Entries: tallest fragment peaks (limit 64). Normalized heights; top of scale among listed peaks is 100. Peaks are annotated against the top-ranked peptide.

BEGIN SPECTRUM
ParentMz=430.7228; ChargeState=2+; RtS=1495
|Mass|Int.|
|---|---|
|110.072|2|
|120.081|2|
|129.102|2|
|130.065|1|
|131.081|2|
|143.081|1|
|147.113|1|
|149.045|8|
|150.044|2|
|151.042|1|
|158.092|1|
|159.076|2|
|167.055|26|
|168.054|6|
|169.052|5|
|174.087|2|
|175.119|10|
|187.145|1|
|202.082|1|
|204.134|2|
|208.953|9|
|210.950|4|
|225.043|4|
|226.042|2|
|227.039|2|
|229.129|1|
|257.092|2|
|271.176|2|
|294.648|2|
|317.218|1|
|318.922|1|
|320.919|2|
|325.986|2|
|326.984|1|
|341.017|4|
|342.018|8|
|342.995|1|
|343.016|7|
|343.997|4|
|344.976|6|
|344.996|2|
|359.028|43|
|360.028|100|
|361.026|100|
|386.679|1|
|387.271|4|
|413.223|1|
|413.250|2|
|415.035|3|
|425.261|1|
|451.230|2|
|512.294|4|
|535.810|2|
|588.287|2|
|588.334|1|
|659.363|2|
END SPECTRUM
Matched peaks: 110.072 -> imm(H) | 120.081 -> imm(F) | 158.092 -> y1-NH3 | 174.087 -> a2 | 175.119 -> y1 | 202.082 -> b2 | 425.261 -> y3 | 512.294 -> y4 | 659.363 -> y5
Match: NSFSLHR (confidence 0.90)
PTMs: none
Molecular formula: C37H57N13O11
Error: +1.2 ppm
Intensity explained: 6%
Bonds covered: 4 of 6
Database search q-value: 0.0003
Source protein: Cation-transporting ATPase (A0A0F7SWM8)
Position in protein: 88-94
Taxon: Phaffia rhodozyma

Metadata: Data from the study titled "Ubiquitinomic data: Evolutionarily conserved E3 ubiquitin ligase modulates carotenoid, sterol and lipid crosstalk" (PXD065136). Sample origin: Phaffia rhodozyma. Experimental condition: strain: CBS 6938; material: cells; time: 12 h culture; extract: K-ε-GG ubiquitin remnant peptide enrichment. The digestion used trypsin. Precursors were fragmented using HCD; instrument: Q Exactive HF-X.